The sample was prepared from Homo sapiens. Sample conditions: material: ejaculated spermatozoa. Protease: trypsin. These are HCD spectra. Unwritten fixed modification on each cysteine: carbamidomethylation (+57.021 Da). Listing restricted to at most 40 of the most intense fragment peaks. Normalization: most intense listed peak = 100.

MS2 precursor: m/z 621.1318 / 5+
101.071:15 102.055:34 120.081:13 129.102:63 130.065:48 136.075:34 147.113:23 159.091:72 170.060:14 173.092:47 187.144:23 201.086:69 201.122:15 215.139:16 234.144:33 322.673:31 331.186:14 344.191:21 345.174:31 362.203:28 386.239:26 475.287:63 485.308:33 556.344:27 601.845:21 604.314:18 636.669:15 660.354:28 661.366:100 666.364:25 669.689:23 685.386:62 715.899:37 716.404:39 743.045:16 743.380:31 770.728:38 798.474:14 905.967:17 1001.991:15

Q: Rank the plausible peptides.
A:
#1 KGSLVAELSTIESSHRDPVYGTIWLQSK	99%

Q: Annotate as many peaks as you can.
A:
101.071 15 imm(Q)
102.055 34 imm(E)
120.081 13 none
129.102 63 y1-H2O
130.065 48 none
136.075 34 imm(Y)
147.113 23 y1
159.091 72 imm(W)
170.060 14 none
173.092 47 y3-NH3^2
187.144 23 internal TI-CO
201.086 69 internal AE
201.122 15 internal SL
215.139 16 internal TI
234.144 33 y2
322.673 31 y5-NH3^2
331.186 14 y5^2
344.191 21 y3-H2O
345.174 31 y3-NH3
362.203 28 y3
386.239 26 b4
475.287 63 y4
485.308 33 b5
556.344 27 b6
601.845 21 none
604.314 18 b17^3
636.669 15 b18^3
660.354 28 none
661.366 100 y5
666.364 25 none
669.689 23 b19^3
685.386 62 b7
715.899 37 none
716.404 39 none
743.045 16 b21^3
743.380 31 b21^3+i
770.728 38 none
798.474 14 b8
905.967 17 b17^2
1001.991 15 none

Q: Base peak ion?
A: The ion at m/z 661.366 is y5, corresponding to the last 5 residues (WLQSK), charge 1+.

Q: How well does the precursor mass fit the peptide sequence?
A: A theoretical m/z of 621.1311 puts the error at +1.1 ppm.